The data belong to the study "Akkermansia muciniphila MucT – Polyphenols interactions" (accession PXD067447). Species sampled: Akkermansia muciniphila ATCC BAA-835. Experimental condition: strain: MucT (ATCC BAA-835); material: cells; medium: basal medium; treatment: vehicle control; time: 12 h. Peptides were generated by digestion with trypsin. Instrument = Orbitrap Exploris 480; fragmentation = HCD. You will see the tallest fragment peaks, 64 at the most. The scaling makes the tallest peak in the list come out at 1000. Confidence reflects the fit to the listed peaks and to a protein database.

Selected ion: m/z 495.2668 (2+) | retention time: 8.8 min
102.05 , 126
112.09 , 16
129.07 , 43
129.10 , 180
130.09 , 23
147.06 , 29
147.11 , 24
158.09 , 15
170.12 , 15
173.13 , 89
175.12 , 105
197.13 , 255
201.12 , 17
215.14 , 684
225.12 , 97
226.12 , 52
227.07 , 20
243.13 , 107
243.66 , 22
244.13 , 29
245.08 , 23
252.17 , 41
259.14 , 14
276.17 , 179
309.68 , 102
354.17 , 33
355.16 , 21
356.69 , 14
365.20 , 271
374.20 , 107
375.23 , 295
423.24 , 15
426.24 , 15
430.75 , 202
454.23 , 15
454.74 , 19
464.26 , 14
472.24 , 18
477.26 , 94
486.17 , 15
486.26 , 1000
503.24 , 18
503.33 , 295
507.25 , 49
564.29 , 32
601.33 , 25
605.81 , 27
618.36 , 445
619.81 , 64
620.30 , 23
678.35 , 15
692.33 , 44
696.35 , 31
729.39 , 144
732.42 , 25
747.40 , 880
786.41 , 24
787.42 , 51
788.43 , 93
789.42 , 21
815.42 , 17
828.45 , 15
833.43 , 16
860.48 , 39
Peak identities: 175.12 y1 +R; 276.17 y2 +T; 375.23 y3 +V; 503.33 y4 +K; 252.17 y4++; 618.36 y5 +D; 309.68 y5++; 747.40 y6 +E; 374.20 y6++; 860.48 y7 +I; 430.75 y7++; 243.13 b2 +EI; 815.42 b7; 158.09 y1-NH3; 259.14 y2-NH3; 243.66 y4-NH3++; 601.33 y5-NH3; 729.39 y6-H2O; 365.20 y6-H2O++; 225.12 b2-H2O; 354.17 b3-H2O; 696.35 b6-H2O; 102.05 a1; 215.14 a2; 787.42 a7; 486.26 precursor-H2O++; 173.13 internal VT-CO; 201.12 internal VT; 227.07 internal ED-H2O; 245.08 internal ED; 472.24 internal EDKV; 112.09 imm. R-NH3
Possible identities:
1) EIEDKVTR	0.99
Modifications: none; Chemical formula: C41H72N12O16; Theoretical neutral mass: 988.5189 Da; Intensity explained: 80%; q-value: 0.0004; Protein match: Chaperone protein DnaK (dnaK, B2UKV6); Organism: Akkermansia muciniphila; Neutral mass: 988.519 Da; Order not fixed by the main ion series: none